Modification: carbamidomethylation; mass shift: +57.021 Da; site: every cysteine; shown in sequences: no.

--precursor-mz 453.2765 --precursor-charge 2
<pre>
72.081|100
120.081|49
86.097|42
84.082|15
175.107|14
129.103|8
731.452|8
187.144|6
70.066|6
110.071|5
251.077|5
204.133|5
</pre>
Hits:
#1 KTLAGLFVG - 60%
#2 anything else - 40%
Neutral mass: 904.538 Da
Identified fragments: 72.081 immonium V; 84.082 immonium K-NH3; 86.097 immonium L/I; 120.081 immonium F; 175.107 y2; 731.452 b7

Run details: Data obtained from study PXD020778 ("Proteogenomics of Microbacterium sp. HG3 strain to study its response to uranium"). Taxon: Microbacterium sp. Recorded for this sample: strain: HG3. The enzyme used for digestion was trypsin. The measurements were made on Q Exactive HF.